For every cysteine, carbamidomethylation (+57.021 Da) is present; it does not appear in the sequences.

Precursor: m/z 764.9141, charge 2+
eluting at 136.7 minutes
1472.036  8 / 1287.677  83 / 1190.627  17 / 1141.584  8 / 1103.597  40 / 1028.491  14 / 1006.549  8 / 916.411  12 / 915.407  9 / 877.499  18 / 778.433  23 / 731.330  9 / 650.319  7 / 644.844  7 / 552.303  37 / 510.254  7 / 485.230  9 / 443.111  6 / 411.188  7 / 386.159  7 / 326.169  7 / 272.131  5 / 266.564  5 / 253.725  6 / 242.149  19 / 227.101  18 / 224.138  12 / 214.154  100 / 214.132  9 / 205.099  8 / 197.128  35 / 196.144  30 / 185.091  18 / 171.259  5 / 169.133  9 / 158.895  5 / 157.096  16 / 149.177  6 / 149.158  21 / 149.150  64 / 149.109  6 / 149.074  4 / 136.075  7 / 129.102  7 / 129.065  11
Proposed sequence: QIPSPEVFEELIK (confidence 99%)
Molecular formula: C71H113N15O22
Monoisotopic mass: 1527.8185 Da
Precursor mass error: -3.1 ppm
Cleavages seen: 6 of 12
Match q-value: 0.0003
Protein match: Retinol-binding protein 3 (RBP3, P10745)
Location: 1018-1030
Neutral mass: 1527.814 Da
Peptide ends: one end was not made by the enzyme
Order not shown by the fragments: Q1-I2, F8-K13
Peak identities: y(1)-H2O 129.102 | int PS-CO 157.096 | int PS 185.091 | a(2) 214.154 | b(2)-H2O 224.138 | int PE 227.101 | b(2) 242.149 | int PEV 326.169 | int PSPE 411.188 | int PSPEV 510.254 | y(9)^2 552.303 | y(6) 778.433 | y(7) 877.499 | y(8) 1006.549 | y(9) 1103.597 | y(10) 1190.627 | y(11) 1287.677

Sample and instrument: The origin of the sample is Homo sapiens. Sample details: material: retinal pigment epithelium, organelle-enriched fraction; clinical group: early AMD (Minnesota Grading System stage 2). Protease for the digest: trypsin. Instrument for these spectra: Orbitrap Fusion Lumos.